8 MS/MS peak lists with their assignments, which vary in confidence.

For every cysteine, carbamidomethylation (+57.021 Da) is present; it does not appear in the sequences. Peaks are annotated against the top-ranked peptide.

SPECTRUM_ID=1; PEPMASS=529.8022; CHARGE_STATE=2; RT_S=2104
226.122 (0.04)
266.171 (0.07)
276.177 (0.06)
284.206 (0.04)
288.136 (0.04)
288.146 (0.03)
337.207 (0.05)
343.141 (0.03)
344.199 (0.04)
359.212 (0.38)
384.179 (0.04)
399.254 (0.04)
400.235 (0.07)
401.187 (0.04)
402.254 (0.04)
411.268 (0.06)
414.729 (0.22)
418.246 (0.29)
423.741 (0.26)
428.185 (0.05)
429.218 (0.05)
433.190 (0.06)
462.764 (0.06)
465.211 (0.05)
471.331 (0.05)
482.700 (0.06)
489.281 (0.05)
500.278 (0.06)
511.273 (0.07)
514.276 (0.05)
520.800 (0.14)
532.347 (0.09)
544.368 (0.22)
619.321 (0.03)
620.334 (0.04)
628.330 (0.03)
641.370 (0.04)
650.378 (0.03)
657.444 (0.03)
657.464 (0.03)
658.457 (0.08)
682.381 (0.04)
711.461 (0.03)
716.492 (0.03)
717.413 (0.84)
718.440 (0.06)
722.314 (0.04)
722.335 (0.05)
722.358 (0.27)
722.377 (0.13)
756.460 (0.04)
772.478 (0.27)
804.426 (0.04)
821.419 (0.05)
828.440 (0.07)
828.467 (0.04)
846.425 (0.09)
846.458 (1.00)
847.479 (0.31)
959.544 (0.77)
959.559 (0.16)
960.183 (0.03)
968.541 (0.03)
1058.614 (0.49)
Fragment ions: {"418.246": "y3+", "266.171": "y4++", "717.413": "y5+", "359.212": "y5++", "846.458": "y6+", "959.544": "y7+", "641.370": "b5+", "400.235": "y3-H2O+", "828.440": "y6-H2O+", "414.729": "y6-H2O++", "520.800": "prec-H2O++", "1058.614": "prec+", "429.218": "internal LEW"}
First choice: VLEWLKDR
Estimated probability: 0.98
PTMs: none
Cleavages seen: 5 of 7

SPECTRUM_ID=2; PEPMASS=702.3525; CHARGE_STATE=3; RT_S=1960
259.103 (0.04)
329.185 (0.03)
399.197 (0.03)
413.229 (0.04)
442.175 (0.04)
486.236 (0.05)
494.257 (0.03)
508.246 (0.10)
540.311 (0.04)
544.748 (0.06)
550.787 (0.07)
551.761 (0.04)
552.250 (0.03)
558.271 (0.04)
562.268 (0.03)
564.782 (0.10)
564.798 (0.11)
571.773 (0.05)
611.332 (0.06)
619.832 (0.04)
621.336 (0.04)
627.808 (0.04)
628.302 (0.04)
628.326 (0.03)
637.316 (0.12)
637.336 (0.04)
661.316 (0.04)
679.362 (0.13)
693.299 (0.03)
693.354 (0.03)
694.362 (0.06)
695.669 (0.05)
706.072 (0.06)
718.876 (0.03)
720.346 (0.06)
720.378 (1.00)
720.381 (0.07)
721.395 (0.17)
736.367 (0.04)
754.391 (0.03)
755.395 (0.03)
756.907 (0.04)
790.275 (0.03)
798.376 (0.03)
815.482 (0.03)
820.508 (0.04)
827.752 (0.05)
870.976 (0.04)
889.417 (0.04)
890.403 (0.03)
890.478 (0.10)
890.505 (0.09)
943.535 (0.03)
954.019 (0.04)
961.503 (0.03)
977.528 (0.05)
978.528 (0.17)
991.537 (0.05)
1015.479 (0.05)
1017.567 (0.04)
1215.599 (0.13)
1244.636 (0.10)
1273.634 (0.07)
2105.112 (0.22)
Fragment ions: {"720.378": "y6+", "890.478": "y8+", "977.528": "y9+", "1015.479": "b9+", "508.246": "b9++", "564.782": "b10++", "1215.599": "b11+", "693.354": "b13++", "1273.634": "y12-NH3+", "637.316": "y12-NH3++", "798.376": "b7-NH3+", "399.197": "b7-H2O++", "627.808": "b12-H2O++", "628.302": "b12-NH3++", "329.185": "internal AISG"}
First choice: KGNKEEEEAISGIPEGYVR
Estimated probability: 0.60

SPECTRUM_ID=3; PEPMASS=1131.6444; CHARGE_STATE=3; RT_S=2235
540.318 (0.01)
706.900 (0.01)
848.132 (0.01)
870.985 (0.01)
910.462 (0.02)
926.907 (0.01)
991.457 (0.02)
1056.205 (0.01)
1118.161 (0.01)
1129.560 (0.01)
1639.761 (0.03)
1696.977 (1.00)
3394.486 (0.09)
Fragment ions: {"1696.977": "b16+"}
First choice: EGVIPILTLTCTLSVVEKFKSGEIPIRPPAK
Estimated probability: 0.60

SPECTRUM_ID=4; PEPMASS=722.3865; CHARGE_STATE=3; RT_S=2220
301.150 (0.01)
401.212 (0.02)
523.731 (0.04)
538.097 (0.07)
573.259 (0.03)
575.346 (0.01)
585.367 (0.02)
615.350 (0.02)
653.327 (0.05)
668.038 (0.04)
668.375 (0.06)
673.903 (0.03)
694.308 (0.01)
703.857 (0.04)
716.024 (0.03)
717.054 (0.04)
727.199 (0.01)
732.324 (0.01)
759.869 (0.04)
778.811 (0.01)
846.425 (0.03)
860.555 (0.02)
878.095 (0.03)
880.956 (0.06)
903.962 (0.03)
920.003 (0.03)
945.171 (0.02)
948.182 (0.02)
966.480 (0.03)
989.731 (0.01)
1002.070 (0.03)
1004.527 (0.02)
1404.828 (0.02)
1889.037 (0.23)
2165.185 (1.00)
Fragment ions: {"575.346": "y5+", "966.480": "y8+", "653.327": "y12++", "880.956": "y16++", "1889.037": "y17+", "668.038": "y18+++", "903.962": "b16++", "401.212": "y7-H2O++", "615.350": "b5-H2O+", "2165.185": "prec+", "668.375": "y18+++ iso1"}
First choice: YIKVEKVPGGQFEDSEVLK
Estimated probability: 0.90
PTMs: none
Cleavages seen: 7 of 18

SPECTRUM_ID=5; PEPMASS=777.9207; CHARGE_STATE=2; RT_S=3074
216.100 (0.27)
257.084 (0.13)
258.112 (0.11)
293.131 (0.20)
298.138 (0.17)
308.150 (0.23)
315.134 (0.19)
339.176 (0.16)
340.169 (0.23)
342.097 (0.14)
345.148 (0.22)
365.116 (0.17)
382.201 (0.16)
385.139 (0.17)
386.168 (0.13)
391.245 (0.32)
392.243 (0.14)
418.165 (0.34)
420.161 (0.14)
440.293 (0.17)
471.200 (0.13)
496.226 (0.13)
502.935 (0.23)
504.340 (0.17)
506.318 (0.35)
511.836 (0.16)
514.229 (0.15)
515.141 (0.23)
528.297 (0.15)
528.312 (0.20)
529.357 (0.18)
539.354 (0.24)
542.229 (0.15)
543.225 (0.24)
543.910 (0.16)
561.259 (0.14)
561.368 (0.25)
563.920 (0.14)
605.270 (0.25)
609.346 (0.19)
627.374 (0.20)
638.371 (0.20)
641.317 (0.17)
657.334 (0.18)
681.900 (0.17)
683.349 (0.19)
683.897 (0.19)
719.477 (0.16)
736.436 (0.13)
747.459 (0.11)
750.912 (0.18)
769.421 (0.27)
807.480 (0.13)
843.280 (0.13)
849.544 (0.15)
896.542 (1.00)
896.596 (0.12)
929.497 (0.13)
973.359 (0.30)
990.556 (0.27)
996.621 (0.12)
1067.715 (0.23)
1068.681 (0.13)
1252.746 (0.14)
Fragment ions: {"391.245": "y3+", "528.297": "y4+", "627.374": "y5+", "896.542": "y8+", "1252.746": "y12+", "418.165": "b4+", "681.900": "y13-H2O++", "542.229": "b6-H2O+", "769.421": "prec-NH3++"}
First choice: SSQDAAVGVLVHMLK
Estimated probability: 0.90
PTMs: none
Cleavages seen: 6 of 14

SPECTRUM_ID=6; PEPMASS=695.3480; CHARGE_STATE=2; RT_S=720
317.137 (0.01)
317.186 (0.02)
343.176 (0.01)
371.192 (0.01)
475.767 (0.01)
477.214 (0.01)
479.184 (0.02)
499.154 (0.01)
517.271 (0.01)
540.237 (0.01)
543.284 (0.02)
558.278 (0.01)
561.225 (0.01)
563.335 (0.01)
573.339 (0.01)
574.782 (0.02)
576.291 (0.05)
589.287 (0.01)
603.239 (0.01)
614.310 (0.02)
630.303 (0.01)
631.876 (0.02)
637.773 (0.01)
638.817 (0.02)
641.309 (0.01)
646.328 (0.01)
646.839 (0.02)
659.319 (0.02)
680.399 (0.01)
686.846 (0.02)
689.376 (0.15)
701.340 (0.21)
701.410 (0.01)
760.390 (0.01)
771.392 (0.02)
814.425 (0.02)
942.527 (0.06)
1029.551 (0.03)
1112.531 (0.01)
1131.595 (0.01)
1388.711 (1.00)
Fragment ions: {"701.340": "y9+", "814.425": "y10+", "942.527": "y11+", "1029.551": "y12+", "576.291": "b5+", "689.376": "b6+", "558.278": "b5-H2O+", "686.846": "prec-NH3++", "317.186": "internal TSK"}
First choice: VCTSKIPSGGGGGGR
Estimated probability: 0.90
PTMs: only the fixed ones
Cleavages seen: 4 of 14

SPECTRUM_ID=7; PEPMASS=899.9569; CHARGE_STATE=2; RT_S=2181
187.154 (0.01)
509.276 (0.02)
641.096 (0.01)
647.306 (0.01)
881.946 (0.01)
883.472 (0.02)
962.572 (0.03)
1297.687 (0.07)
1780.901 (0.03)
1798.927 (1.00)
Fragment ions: {"962.572": "y8+", "1297.687": "y11+"}
First choice: TLATDGYDAVQIGYRR
Estimated probability: 0.60

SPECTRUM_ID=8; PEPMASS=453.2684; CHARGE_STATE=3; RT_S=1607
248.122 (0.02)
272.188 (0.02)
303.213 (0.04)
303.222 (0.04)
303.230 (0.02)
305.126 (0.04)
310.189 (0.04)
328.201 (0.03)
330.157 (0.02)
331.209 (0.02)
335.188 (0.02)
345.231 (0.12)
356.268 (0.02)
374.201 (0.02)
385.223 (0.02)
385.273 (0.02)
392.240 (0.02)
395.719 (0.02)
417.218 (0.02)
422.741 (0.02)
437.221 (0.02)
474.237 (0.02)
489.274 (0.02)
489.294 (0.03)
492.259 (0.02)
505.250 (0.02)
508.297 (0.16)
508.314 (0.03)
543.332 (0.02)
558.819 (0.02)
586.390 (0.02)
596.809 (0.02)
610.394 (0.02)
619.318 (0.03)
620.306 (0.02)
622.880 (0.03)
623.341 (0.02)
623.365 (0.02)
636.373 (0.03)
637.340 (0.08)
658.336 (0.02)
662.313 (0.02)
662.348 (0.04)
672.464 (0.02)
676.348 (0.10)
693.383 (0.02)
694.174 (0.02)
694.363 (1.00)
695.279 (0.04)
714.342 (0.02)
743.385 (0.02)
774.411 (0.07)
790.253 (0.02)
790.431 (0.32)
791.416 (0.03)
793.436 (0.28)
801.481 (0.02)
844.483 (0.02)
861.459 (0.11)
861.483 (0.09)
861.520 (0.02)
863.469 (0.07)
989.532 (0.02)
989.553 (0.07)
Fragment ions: {"303.213": "y2+", "489.274": "y4+", "790.431": "y7+", "395.719": "y7++", "861.459": "y8+", "989.553": "y9+", "619.318": "y5-NH3+", "676.348": "y6-NH3+"}
First choice: IAALKAPGFGERK
Estimated probability: 0.90
PTMs: none
Cleavages seen: 5 of 12

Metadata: Species sampled: Arabidopsis thaliana. Experimental condition: material: seedlings; time: 10 days; extract: anti-GFP immunoprecipitation. The protease here was trypsin. Fragmentation was carried out by CID, with timsTOF Pro as the instrument.